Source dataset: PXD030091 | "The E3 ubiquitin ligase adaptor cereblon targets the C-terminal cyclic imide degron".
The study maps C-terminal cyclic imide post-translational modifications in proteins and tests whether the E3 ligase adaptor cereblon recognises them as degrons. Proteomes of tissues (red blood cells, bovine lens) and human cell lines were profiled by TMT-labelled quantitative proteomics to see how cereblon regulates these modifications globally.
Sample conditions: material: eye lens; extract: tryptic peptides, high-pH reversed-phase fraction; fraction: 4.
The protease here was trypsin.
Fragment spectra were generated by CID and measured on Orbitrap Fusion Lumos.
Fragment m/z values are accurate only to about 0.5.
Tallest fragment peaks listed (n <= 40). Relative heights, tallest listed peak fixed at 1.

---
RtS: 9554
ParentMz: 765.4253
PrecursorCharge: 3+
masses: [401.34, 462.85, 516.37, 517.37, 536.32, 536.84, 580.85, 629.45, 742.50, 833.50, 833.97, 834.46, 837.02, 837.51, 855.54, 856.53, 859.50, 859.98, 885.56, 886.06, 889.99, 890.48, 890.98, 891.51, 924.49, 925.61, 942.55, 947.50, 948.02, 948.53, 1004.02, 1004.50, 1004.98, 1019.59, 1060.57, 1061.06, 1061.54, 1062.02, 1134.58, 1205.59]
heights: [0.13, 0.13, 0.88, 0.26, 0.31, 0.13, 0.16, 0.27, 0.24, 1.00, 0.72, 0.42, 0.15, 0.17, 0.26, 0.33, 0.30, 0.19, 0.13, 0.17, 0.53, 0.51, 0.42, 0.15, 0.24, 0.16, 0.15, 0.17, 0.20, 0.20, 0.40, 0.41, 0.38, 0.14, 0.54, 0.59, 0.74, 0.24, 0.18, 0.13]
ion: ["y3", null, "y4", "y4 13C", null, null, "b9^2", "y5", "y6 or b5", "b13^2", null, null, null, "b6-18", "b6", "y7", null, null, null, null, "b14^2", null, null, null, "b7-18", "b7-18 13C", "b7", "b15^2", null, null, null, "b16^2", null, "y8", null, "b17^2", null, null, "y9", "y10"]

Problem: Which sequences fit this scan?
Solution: (tmt)-IVGDQISFADYNLLDLLR (high, 99%)

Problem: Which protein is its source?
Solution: Glutathione S-transferase P (GSTP1, P28801, Bos taurus), residues 144 to 161 (not unique: other genes encoding it, 1).

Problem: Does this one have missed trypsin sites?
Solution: Missed sites: 0.